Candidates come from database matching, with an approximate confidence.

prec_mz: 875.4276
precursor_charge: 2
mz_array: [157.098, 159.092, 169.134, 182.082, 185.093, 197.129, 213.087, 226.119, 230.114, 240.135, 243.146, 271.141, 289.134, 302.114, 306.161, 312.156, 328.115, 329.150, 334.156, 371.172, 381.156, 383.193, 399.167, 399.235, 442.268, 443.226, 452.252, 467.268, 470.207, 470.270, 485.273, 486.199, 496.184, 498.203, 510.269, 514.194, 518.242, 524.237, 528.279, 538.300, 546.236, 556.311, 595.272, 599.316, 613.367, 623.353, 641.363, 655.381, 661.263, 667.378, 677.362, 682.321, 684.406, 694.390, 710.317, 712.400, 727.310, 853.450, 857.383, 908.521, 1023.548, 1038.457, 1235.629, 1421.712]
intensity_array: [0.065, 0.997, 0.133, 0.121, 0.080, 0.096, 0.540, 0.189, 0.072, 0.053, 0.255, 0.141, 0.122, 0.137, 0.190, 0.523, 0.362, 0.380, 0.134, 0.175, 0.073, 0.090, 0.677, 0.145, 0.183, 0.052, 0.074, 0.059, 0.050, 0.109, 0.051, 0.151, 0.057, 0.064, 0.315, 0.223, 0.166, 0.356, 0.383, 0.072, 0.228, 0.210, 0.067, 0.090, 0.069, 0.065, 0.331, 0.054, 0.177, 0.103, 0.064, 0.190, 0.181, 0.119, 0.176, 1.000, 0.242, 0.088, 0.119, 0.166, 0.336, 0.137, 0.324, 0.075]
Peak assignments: 182.082: y1, 329.150: y2, 727.310: y5, 1038.457: y8, 157.098: b2, 271.141: b3, 399.235: b4, 528.279: b5, 641.363: b6, 712.400: b7, 908.521: b9, 1023.548: b10, 1235.629: b12, 1421.712: b13, 510.269: b5-H2O, 623.353: b6-H2O, 694.390: b7-H2O, 243.146: a3, 613.367: a6, 684.406: a7, 169.134: int(PV-CO), 185.093: int(DP-CO), 197.129: int(PV), 213.087: int(DP), 302.114: int(DW), 306.161: int(WF-CO), 312.156: int(PVD), 328.115: int(DPD), 334.156: int(WF), 383.193: int(APVD), 399.167: int(PDW), 442.268: int(KELA), 485.273: int(NKEL), 514.194: int(DPDW), 524.237: int(PVDPD), 546.236: int(PDWF), 710.317: int(PVDPDW), 159.092: Imm-W
Call: GVNKELAPVDPDWFY (confidence 0.99)
Chemical formula: C83H116N18O24 | Theoretical neutral mass: 1748.8410 Da | Error: -0.2 ppm | Protein: Small ribosomal subunit protein eS19 (rps-19, O18650) | Location: 41-55 | Observed mass: 1748.841 Da | Residues whose order the peaks leave open: G1-V2, P8-V9, P11-D12

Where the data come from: Sample origin: Caenorhabditis elegans. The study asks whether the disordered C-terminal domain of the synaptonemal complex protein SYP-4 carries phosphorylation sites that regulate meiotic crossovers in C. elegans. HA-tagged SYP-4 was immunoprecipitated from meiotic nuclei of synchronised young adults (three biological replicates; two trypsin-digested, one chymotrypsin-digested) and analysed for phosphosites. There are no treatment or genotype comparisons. The sample: strain: syp-4::ha(ie29); gfp::cosa-1(meIs8); genotype: HA-tagged SYP-4, GFP-tagged COSA-1; material: meiotic nuclei from germline; time: young adult (48 hours after L1); medium: peptone-enriched nematode growth medium with E. coli OP50; treatment: bait: anti-HA antibody (SYP-4::HA); extract: anti-HA immunoprecipitation, in-gel digestion. Enzymatic digestion was performed using chymotrypsin.